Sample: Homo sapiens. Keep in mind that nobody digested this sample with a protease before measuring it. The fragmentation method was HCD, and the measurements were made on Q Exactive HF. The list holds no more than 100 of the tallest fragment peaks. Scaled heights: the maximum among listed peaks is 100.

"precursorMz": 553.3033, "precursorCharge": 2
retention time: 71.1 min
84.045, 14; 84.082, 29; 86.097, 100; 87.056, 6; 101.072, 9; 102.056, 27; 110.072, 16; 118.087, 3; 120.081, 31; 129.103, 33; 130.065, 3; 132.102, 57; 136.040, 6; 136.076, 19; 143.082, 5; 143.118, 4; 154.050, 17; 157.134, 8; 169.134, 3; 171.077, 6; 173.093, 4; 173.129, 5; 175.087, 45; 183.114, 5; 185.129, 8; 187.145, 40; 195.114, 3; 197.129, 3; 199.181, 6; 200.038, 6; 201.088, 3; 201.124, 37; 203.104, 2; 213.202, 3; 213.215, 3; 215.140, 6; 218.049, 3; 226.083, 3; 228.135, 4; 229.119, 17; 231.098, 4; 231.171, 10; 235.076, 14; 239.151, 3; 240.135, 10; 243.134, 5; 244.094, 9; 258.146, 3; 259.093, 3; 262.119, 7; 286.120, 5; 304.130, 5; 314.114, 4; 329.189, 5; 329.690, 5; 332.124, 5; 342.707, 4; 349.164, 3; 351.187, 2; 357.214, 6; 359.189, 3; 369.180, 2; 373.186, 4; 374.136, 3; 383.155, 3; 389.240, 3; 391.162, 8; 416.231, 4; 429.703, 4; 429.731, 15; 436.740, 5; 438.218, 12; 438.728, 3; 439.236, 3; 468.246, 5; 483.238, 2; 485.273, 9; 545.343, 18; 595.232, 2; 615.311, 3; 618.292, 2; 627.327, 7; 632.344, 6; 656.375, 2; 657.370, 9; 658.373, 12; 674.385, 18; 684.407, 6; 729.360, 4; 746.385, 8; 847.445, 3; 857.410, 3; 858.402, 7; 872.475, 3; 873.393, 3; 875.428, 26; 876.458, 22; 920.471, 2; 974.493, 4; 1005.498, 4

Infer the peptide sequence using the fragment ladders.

Precursor record: m/z 553.3033 | charge 2+ | neutral mass 1104.592 Da.

For the b series, read from the N-terminus and start from a proton (1.007):
b2 258.146: +257.139 = tentatively E + K, or R + T, order unknown
b3 357.214: +99.068 = V
b4 485.273: +128.059 = Q
b5 632.344: +147.071 = F
b6 746.385: +114.041 = N
b7 875.428: +129.043 = E
b8 974.493: +99.065 = V
Remaining mass between the last b ion and MH+ - H2O: 113.10 = L/I

Sequence with mass gaps: (257.139 Da)VQFNEVL. Read L as L or I.

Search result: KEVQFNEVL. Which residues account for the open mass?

257.139: KE, 257.138 by calculation
Calculated mass 1104.582 Da; observed 1104.592 Da.

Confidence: very high
Annotated peaks:
y1 +L 132.10
y2 +V 231.17
b2 +KE 258.15
b3 +V 357.21
b4 +Q 485.27
b5 +F 632.34
b6 +N 746.39
b7 +E 875.43
b7(2+) 438.22
b8 +V 974.49
b2-H2O 240.14
b4-NH3 468.25
b5-NH3 615.31
b6-NH3 729.36
b7-H2O 857.41
b7-NH3 858.40
b7-NH3(2+) 429.70
int. FNE 391.16
imm E-H2O 84.05
imm K-NH3 84.08
imm L/I 86.10
imm N 87.06
imm Q 101.07
imm E 102.06
imm F 120.08